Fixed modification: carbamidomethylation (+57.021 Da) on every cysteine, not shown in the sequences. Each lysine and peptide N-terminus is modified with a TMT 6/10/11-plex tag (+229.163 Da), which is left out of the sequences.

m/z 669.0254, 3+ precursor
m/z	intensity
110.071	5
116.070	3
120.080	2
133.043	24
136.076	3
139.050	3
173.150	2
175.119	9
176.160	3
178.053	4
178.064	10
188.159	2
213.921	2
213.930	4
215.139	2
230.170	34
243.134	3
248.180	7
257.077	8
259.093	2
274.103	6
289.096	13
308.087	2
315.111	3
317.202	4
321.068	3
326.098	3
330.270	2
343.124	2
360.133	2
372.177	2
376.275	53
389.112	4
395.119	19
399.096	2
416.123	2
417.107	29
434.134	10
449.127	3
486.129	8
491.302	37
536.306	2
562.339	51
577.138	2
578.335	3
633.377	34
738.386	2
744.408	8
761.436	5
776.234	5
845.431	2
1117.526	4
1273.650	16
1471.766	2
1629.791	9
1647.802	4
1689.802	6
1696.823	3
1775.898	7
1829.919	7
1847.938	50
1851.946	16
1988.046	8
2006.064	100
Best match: SSTGCFSNKSDK - 0.90
Mods: only the fixed ones
Elemental formula: C76[13C]12H144N19[15N]3O28S
Intensity explained: 24%
Cleavages seen: 4 of 11
Source protein: Plakophilin-1 (PKP1, Q13835)
Residues: 509-520
Protein's organism: Homo sapiens
Observed mass: 2004.054 Da
Fragment annotation: 120.080 = imm(F); 133.043 = imm(C(cam)); 230.170 = whole tag; 317.202 = b1+; 376.275 = y1+; 491.302 = y2+; 578.335 = y3+; 1629.791 = b11+

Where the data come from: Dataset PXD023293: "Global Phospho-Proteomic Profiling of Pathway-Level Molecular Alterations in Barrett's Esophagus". The sample was prepared from Homo sapiens. Recorded for this sample: material: esophageal biopsy; multiplexed: Barrett's esophagus, paired adjacent normal and non-Barrett's control biopsies. Proteins were subjected to digestion with trypsin. For these measurements the instrument was Q Exactive HF-X. Note that fragments of known charge are reported as if singly charged.